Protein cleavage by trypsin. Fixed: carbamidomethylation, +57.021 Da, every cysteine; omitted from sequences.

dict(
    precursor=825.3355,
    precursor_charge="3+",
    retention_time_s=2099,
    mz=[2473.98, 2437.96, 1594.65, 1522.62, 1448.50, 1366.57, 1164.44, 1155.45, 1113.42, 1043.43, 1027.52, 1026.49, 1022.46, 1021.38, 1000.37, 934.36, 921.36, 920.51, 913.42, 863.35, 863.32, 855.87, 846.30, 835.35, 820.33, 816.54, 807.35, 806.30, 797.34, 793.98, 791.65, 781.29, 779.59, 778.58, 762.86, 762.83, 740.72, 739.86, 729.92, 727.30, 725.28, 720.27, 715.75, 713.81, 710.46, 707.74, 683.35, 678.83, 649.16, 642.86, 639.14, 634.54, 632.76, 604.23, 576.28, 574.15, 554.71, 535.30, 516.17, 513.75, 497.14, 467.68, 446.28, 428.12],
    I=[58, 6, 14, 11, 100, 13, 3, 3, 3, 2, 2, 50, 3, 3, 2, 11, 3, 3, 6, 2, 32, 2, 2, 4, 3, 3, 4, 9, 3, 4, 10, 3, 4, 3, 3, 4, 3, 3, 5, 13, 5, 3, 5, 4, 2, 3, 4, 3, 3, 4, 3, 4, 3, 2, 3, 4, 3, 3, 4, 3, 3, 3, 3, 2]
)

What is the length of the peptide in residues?
21 residues.

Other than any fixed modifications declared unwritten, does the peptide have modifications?
Yes. Modification list: phosphorylation on Y11 and phosphorylation on Y20.

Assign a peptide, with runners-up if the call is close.
IDFVAHDDIPY(+79.97)SSAGSDDVY(+79.97)K
Probability correct: 0.99

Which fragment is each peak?
int PY(+79.97)S: 428.12
y8++: 467.68
b9++: 513.75
y10++: 554.71
y4: 604.23
b6: 683.35
y12-H2O++: 715.75
b12++: 727.30
y13++: 781.29
b14-H2O++: 797.34
y6: 806.30
y7-NH3: 846.30
y7: 863.32
y8: 934.36
y17++: 1000.37
y9: 1021.38
b9: 1026.49
b20++: 1164.44
b11: 1366.57
y12: 1448.50
b13-H2O: 1522.62
p: 2473.98